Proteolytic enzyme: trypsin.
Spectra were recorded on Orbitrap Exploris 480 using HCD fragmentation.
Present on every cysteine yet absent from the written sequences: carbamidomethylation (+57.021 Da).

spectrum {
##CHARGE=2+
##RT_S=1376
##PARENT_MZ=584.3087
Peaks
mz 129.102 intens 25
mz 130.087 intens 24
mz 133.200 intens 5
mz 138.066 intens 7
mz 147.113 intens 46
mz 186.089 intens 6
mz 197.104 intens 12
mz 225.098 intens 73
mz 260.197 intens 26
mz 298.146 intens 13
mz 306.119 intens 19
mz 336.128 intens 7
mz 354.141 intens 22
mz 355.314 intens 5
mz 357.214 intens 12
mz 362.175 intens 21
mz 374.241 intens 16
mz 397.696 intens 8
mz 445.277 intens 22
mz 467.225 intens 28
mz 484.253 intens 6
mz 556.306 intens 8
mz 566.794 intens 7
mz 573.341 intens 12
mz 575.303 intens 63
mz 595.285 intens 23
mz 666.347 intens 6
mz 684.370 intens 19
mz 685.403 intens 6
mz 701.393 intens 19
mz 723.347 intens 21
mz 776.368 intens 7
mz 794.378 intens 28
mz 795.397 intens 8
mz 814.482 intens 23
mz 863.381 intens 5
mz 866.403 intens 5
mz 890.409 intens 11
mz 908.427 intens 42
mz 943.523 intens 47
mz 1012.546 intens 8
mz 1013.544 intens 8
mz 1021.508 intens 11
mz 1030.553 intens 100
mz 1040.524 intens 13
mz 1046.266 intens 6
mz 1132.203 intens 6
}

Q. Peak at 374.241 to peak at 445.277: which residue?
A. Observed 71.036, residue mass 71.037, matched to alanine (A).

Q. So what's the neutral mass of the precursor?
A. 1166.603 Da, where the mass equals 2 times (m/z − 1.00728).

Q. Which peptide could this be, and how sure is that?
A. HSEIQQANLK - 0.99

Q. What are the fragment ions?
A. 129.102 -> y1-18, 130.087 -> y1-17, 147.113 -> y1, 186.089 -> AN internal, 197.104 -> a2, 225.098 -> b2, 260.197 -> y2, 298.146 -> b5^2+, 336.128 -> b3-18, 354.141 -> b3, 357.214 -> y3-17, 362.175 -> b6^2+, 374.241 -> y3, 397.696 -> b7^2+, 445.277 -> y4, 467.225 -> b4, 556.306 -> y5-17, 573.341 -> y5, 575.303 -> precursor-18^2+, 595.285 -> b5, 684.370 -> y6-17, 701.393 -> y6, 723.347 -> b6, 776.368 -> b7-18, 794.378 -> b7, 814.482 -> y7, 890.409 -> b8-18, 908.427 -> b8, 943.523 -> y8, 1012.546 -> y9-18, 1013.544 -> y9-18 isotope, 1021.508 -> b9, 1030.553 -> y9